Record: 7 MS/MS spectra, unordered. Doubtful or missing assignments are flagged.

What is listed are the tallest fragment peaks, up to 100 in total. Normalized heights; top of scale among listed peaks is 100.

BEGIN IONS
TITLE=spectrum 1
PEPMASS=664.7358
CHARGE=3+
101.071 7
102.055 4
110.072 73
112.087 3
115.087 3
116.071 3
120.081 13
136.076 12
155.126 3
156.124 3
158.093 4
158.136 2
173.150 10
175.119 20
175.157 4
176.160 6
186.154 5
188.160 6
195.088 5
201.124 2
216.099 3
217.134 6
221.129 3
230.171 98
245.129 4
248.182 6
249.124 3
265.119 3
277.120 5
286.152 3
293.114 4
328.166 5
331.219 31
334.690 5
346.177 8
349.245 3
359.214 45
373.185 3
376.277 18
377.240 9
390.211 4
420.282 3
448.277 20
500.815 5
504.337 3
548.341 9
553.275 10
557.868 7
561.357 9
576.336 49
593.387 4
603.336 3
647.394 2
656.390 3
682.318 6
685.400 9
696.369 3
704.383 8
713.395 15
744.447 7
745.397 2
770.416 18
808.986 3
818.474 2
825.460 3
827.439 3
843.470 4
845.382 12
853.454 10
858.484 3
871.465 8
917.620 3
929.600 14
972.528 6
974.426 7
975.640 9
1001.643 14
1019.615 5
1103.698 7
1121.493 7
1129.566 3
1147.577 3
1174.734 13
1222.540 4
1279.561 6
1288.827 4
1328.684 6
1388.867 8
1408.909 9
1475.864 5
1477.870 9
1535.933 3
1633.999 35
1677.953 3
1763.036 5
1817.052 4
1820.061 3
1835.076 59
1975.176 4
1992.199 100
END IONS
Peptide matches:
1. [+229.1629]-EPFTIAQGK[+229.1629]GQK[+229.1629] isolated at M+1	0.98
PTMs: a TMT 6/10/11-plex tag on the N-terminus, a TMT 6/10/11-plex tag on K9 and a TMT 6/10/11-plex tag on K12
Share of listed intensity explained: 26%
Species: Homo sapiens
Peak assignments: 101.071 [immonium Q], 102.055 [immonium E], 120.081 [immonium F], 230.171 [tag ion], 331.219 [a1], 359.214 [b1], 376.277 [y1], 504.337 [y2], 561.357 [y3], 603.336 [b3], 704.383 [b4], 975.640 [y5], 1103.698 [y6], 1174.734 [y7], 1388.867 [y9], 1535.933 [y10]

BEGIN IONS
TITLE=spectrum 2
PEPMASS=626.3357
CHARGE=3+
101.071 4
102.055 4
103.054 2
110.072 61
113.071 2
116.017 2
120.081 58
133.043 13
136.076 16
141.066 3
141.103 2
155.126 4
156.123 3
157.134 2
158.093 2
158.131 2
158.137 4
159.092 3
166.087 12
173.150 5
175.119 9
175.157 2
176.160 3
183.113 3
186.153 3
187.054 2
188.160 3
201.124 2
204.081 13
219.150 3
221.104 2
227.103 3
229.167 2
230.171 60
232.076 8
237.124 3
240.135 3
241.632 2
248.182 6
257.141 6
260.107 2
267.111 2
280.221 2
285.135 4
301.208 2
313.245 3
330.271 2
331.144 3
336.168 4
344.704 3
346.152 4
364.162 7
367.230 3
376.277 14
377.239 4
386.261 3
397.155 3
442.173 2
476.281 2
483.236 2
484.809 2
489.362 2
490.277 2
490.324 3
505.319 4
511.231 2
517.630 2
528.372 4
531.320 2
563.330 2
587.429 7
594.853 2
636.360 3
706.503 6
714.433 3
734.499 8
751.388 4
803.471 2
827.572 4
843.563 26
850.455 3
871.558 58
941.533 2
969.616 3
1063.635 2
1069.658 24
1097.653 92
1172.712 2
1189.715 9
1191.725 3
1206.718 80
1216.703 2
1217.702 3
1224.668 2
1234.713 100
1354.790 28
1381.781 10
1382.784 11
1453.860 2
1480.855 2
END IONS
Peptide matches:
1. [+229.1629]-K[+229.1629]FHPEHFVC[+57.0215]AF	0.99
PTMs: a TMT 6/10/11-plex tag on the N-terminus, a TMT 6/10/11-plex tag on K1 and carbamidomethylation on C9
Share of listed intensity explained: 74%
Peak assignments: 102.055 [immonium E], 110.072 [immonium H], 120.081 [immonium F], 133.043 [immonium C(cam)], 166.087 [y1], 204.081 [internal-C[+57.0215]A-CO], 227.103 [internal-PE], 230.171 [tag ion], 232.076 [internal-C[+57.0215]A], 237.124 [y2], 257.141 [internal-FH-CO], 260.107 [internal-VC[+57.0215]], 267.111 [internal-EH], 285.135 [internal-FH], 331.144 [internal-VC[+57.0215]A], 346.152 [internal-HPE-H2O], 364.162 [internal-HPE], 397.155 [y3], 484.809 [b4 2+], 511.231 [internal-FHPE], 587.429 [b1], 706.503 [a2], 734.499 [b2], 843.563 [a3], 871.558 [b3], 1069.658 [a5], 1097.653 [b5], 1206.718 [a6], 1216.703 [b6-H2O], 1234.713 [b6], 1381.781 [b7], 1382.784 [b7 13C], 1480.855 [b8]

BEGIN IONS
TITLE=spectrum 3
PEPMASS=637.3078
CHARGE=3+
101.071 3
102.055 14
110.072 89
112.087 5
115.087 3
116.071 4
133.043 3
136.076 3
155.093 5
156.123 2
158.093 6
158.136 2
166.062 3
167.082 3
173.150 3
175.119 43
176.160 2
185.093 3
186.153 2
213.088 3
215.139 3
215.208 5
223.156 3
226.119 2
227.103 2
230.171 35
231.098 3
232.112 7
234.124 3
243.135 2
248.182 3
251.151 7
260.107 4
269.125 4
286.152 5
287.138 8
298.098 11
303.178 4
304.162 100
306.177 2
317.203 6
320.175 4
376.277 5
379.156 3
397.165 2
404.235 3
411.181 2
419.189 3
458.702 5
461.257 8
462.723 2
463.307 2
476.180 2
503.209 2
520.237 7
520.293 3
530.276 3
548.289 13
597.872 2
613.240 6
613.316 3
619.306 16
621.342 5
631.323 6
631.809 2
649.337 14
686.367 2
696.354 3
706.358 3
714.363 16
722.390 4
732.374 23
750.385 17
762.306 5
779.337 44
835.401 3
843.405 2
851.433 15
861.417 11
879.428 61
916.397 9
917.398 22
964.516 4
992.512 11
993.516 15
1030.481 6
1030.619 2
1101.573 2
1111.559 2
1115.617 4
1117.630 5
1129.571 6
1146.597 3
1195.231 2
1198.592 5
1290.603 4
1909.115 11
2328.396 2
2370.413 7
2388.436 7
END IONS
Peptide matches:
1. [+229.1629]-SSGSTTELHC[+57.0215]VTDER isolated at M+2	0.99
PTMs: a TMT 6/10/11-plex tag on the N-terminus and carbamidomethylation on C10
Share of listed intensity explained: 80%
Species: Homo sapiens
Peak assignments: 102.055 [immonium E], 110.072 [immonium H], 112.087 [immonium R-NH3], 133.043 [immonium C(cam)], 158.093 [y1-NH3], 175.119 [y1], 213.088 [internal-TE-H2O], 215.139 [internal-EL-CO], 223.156 [internal-LH-CO], 230.171 [tag ion], 231.098 [internal-TE], 232.112 [internal-C[+57.0215]V-CO], 243.135 [internal-EL], 251.151 [internal-LH], 260.107 [internal-C[+57.0215]V], 286.152 [y2-H2O], 287.138 [y2-NH3], 298.098 [internal-HC[+57.0215]], 304.162 [y2], 317.203 [b1], 397.165 [internal-HC[+57.0215]V], 404.235 [b2], 411.181 [internal-LHC[+57.0215]], 419.189 [y3], 458.702 [y7 2+], 461.257 [b3], 476.180 [internal-C[+57.0215]VTD], 503.209 [y4-NH3], 520.237 [y4], 520.293 [a4], 530.276 [b4-H2O], 548.289 [b4], 619.306 [y5], 621.342 [a5], 631.323 [b5-H2O], 649.337 [b5], 722.390 [a6], 732.374 [b6-H2O], 750.385 [b6], 762.306 [y6-NH3], 779.337 [y6], 851.433 [a7], 861.417 [b7-H2O], 879.428 [b7], 916.397 [y7], 917.398 [y7 13C], 964.516 [a8], 992.512 [b8], 993.516 [b8 13C], 1101.573 [a9], 1111.559 [b9-H2O], 1129.571 [b9]

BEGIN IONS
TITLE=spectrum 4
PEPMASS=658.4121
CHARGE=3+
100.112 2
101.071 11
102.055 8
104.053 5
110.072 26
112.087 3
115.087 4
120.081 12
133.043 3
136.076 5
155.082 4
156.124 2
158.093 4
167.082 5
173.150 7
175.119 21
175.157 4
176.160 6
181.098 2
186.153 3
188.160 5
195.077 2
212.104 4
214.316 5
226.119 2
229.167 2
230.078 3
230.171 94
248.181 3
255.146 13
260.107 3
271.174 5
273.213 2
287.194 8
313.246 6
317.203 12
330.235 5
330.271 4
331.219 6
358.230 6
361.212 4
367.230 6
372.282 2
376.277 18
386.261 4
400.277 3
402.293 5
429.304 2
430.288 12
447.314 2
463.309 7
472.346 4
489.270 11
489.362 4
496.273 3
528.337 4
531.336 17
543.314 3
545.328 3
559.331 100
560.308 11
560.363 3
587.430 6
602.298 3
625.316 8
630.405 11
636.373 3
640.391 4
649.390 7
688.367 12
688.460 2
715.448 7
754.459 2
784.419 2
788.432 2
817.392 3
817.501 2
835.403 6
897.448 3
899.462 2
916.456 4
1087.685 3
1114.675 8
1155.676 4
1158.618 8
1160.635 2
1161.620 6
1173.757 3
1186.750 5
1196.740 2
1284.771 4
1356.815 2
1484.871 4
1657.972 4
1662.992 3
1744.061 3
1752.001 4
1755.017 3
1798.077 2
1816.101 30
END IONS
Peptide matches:
1. [+229.1629]-GLQAAQK[+229.1629]EAQIK[+229.1629] isolated at M+1	0.75
Peak assignments: 101.071 [immonium Q], 102.055 [immonium E], 230.171 [tag ion], 287.194 [b1], 372.282 [a2], 376.277 [y1], 400.277 [b2], 489.362 [y2], 528.337 [b3], 688.460 [y4], 817.501 [y5], 1284.771 [b8]

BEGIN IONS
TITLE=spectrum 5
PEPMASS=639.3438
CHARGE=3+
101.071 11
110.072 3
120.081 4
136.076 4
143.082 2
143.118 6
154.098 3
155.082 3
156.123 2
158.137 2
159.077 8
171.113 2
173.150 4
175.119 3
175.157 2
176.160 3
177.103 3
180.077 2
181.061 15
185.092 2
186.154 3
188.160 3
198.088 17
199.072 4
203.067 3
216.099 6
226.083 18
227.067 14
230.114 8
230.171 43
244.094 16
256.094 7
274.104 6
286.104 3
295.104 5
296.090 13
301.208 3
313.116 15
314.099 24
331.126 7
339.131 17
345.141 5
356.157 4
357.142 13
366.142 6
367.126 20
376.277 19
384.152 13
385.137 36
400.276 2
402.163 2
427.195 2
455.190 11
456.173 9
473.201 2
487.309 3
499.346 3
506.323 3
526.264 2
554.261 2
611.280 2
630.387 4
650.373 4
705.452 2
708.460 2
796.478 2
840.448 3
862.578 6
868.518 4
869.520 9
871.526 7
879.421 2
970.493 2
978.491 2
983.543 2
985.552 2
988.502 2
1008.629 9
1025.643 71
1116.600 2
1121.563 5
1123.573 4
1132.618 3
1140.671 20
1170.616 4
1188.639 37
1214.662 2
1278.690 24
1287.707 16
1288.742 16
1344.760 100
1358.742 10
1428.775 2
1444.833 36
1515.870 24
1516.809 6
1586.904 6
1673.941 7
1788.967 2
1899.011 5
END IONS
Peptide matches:
1. QDSAAVGFDYK[+229.1629]EK[+229.1629]	0.99
PTMs: a TMT 6/10/11-plex tag on K11 and a TMT 6/10/11-plex tag on K13
Share of listed intensity explained: 54%
Species: Homo sapiens
Peak assignments: 101.071 [a1], 120.081 [immonium F], 136.076 [immonium Y], 143.082 [internal-AA], 143.118 [internal-AV-CO], 159.077 [internal-SA], 171.113 [internal-AV], 203.067 [internal-DS], 216.099 [a2], 226.083 [b2-H2O], 227.067 [b2-NH3], 230.114 [internal-SAA], 230.171 [tag ion], 244.094 [b2], 256.094 [internal-DSA-H2O], 274.104 [internal-DSA], 313.116 [b3-H2O], 314.099 [b3-NH3], 331.126 [b3], 345.141 [internal-DSAA], 376.277 [y1], 384.152 [b4-H2O], 385.137 [b4-NH3], 402.163 [b4], 455.190 [b5-H2O], 456.173 [b5-NH3], 473.201 [b5], 487.309 [y2-H2O], 554.261 [b6-H2O], 611.280 [b7-H2O], 650.373 [internal-YK[+229.1629]E], 862.578 [y3], 1025.643 [y4], 1140.671 [y5], 1344.760 [y7]

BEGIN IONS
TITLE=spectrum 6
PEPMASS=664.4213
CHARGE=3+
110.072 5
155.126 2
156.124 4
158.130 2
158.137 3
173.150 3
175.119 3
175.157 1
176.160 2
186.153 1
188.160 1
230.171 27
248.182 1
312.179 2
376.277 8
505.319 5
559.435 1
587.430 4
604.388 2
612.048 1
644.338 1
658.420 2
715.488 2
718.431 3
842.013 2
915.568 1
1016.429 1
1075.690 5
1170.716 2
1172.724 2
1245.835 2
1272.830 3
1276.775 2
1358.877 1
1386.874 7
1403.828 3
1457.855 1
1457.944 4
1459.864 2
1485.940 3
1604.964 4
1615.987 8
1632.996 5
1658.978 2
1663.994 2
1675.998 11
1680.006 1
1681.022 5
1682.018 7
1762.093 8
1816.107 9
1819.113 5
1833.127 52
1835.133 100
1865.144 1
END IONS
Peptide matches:
1. [+229.1629]-K[+229.1629]QAEK[+229.1629]NVEK[+229.1629] isolated at M+1	0.90
PTMs: a TMT 6/10/11-plex tag on the N-terminus, a TMT 6/10/11-plex tag on K1, a TMT 6/10/11-plex tag on K5 and a TMT 6/10/11-plex tag on K9
Share of listed intensity explained: 22%
Species: Homo sapiens
Peak assignments: 230.171 [tag ion], 376.277 [y1], 505.319 [y2], 559.435 [a1], 587.430 [b1], 604.388 [y3], 715.488 [b2], 718.431 [y4], 915.568 [b4], 1075.690 [y5], 1272.830 [b5], 1358.877 [a6], 1386.874 [b6], 1403.828 [y8], 1457.944 [a7], 1485.940 [b7]

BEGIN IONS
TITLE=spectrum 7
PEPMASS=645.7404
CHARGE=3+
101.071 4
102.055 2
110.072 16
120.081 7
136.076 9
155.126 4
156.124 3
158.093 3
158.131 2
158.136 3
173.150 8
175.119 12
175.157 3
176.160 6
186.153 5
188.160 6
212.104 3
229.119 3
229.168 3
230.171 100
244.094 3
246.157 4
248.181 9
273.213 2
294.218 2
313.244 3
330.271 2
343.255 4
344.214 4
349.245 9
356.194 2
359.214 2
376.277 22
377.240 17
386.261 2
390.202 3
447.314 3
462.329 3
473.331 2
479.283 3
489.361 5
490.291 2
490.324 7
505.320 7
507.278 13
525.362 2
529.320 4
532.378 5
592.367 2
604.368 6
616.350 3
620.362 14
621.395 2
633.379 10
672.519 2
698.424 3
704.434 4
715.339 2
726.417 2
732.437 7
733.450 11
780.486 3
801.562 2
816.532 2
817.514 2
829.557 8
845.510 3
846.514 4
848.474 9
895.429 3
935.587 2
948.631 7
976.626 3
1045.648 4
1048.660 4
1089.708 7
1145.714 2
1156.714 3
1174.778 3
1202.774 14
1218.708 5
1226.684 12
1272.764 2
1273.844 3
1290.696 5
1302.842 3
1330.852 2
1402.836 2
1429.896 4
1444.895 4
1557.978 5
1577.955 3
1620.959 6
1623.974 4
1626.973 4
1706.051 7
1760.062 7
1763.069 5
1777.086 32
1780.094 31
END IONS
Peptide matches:
1. [+229.1629]-FLNQIK[+229.1629]VQEK[+229.1629] isolated at M+1	0.99
PTMs: a TMT 6/10/11-plex tag on the N-terminus, a TMT 6/10/11-plex tag on K6 and a TMT 6/10/11-plex tag on K10
Share of listed intensity explained: 38%
Species: Homo sapiens
Peak assignments: 101.071 [immonium Q], 102.055 [immonium E], 120.081 [immonium F], 230.171 [tag ion], 349.245 [a1], 356.194 [internal-LNQ], 376.277 [y1], 377.240 [b1], 462.329 [a2], 490.324 [b2], 505.320 [y2], 604.368 [b3], 616.350 [y3-NH3], 633.379 [y3], 817.514 [a5], 845.510 [b5], 846.514 [b5 13C], 1089.708 [y5], 1174.778 [a6], 1202.774 [b6], 1330.852 [y7], 1429.896 [b8], 1444.895 [y8], 1557.978 [y9]

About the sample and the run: The sample was taken from Homo sapiens. The enzyme used for digestion was trypsin. Recorded on Q Exactive HF-X. Multiply charged fragments may be listed at their singly charged m/z, since the data were charge-deconvoluted.